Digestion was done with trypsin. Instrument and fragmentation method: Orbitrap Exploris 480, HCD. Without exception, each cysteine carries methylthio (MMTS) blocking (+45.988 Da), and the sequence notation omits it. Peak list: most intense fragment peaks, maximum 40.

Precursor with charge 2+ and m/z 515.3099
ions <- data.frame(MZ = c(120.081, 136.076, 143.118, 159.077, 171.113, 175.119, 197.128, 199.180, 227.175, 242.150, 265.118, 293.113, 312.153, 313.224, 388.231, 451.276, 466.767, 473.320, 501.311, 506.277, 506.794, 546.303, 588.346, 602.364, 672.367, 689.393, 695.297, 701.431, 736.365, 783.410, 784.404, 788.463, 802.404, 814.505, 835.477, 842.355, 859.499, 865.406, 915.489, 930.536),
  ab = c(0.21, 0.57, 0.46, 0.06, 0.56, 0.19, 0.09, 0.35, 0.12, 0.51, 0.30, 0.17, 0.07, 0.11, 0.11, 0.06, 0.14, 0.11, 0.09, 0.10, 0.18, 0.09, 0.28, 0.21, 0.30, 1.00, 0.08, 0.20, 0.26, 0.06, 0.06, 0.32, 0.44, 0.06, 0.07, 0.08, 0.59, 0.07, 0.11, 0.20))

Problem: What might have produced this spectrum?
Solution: VAAVSTIVNR (near certain)

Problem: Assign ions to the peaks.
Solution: a2 (143.118), b2 (171.113), y1 (175.119), b3 (242.150), y3 (388.231), y4 (501.311), prec-NH3++ (506.794), y5 (602.364), y6-NH3 (672.367), y6 (689.393), y7 (788.463), y8 (859.499), y9 (930.536)

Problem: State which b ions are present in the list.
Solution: b2 and b3.

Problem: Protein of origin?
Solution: Calcium-independent phospholipase A2-gamma (Pnpla8, D3ZRC4), residues 556 to 565.

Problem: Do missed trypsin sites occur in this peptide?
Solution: None were missed.

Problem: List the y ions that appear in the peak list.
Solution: y1, y3, y4, y5, y6, y7, y8 and y9.